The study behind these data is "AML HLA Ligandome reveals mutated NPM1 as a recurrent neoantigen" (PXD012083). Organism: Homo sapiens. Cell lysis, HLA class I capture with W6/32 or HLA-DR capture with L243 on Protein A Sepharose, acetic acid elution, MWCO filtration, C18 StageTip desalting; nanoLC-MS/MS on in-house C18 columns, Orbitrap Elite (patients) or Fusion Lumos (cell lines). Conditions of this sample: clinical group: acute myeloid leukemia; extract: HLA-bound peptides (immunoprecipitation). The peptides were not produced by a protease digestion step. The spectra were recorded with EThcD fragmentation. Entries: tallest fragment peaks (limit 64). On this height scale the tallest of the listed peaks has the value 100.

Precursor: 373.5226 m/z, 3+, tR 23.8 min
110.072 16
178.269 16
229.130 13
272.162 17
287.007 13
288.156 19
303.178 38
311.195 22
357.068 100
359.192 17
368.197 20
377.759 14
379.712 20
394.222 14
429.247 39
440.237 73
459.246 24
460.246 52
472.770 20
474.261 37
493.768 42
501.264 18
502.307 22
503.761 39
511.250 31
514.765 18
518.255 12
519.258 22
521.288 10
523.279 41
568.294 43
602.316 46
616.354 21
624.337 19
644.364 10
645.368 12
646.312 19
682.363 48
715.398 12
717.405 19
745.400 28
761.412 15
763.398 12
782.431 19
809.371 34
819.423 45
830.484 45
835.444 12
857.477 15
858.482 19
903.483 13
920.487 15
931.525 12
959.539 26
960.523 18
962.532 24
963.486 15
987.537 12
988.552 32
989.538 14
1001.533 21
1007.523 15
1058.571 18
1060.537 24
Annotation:
518.255: z(4)
646.312: z(5)
809.371: z(6)
311.195: c(2)
474.261: c(3)
602.316: c(4)
379.712: c(5)^2+
857.477: c(6)
429.247: c(6)^2+
493.768: c(7)^2+
963.486: y(7)-H2O
519.258: z(4)+H
110.072: immonium H
Call: HRYQRVEM
Confidence in the match: 99%
Modified residues: none | Formula: C47H75N17O13S | Calculated monoisotopic mass: 1117.5451 Da | Intensity explained: 21% | Backbone bonds with an ion: 6 of 7 | Protein's organism: Homo sapiens | Observed mass: 1117.546 Da